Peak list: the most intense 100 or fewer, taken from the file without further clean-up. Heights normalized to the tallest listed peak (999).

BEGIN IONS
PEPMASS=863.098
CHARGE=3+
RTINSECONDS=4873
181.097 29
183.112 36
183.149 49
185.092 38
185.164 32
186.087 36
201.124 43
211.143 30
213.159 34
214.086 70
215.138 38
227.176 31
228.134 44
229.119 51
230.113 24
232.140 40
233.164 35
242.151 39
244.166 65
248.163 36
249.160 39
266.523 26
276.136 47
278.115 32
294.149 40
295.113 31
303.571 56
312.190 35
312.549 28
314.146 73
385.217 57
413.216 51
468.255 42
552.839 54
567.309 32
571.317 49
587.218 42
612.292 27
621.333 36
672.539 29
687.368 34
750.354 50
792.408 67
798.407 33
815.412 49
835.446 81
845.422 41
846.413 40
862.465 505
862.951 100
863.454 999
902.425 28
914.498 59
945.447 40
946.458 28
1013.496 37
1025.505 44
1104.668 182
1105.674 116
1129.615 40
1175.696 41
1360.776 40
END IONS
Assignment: FM(ox)YEYSINYGQAPLTLLVGYTK, probability 0.90
Modified residues: oxidation on M2
Molecular formula: C122H179N25O35S
Monoisotopic mass: 2586.2716 Da
Backbone bonds with an ion: 8 of 21
Observed mass: 2586.272 Da
Residues whose order the peaks leave open: F1-M2, Y3-E4, Y5-Y9, G10-Q11, P13-L17, G19-Y20, T21-K22
Annotation: y10 = 1104.668, y10 isotope = 1105.674, y10++ = 552.839, y4 = 468.255, b4 = 587.218, y11 = 1175.696, y13 = 1360.776, y2 = 248.163, y5 = 567.309, b2 = 295.113

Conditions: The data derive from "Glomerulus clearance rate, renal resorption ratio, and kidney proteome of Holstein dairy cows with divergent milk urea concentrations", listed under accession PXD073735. Organism: Bos taurus. Recorded for this sample: strain: German Holstein; material: kidney cortex and medulla; medium: total mixed ration, 15% crude protein. The peptides come from proteins digested with trypsin. Instrument = Q Exactive HF.